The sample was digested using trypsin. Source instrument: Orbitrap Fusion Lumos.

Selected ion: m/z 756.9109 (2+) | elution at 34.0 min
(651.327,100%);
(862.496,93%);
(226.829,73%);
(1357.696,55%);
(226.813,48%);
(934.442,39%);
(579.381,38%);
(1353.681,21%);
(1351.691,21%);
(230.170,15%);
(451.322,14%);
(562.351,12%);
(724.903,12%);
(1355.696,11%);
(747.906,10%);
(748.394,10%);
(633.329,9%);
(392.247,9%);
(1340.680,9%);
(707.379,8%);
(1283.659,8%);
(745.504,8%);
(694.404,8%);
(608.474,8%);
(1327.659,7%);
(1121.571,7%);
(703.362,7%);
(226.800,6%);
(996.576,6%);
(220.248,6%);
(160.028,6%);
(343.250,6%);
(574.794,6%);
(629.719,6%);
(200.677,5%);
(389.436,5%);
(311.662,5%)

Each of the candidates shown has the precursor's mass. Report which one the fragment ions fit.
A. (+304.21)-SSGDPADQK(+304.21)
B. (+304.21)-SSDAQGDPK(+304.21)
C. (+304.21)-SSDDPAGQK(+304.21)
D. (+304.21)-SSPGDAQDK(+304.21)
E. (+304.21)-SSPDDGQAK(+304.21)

A = (+304.21)-SSGDPADQK(+304.21). Matched b and y ions by option: 9 for A, 3 for B, 5 for C, 5 for D and 3 for E.

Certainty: 99%
Peak annotations: 392.25 = b1; 451.32 = y1; 562.35 = y2-NH3; 579.38 = y2; 651.33 = b4; 694.40 = y3; 747.91 = prec-H2O^2; 748.39 = b5; 862.50 = y5; 934.44 = b7; 1121.57 = y8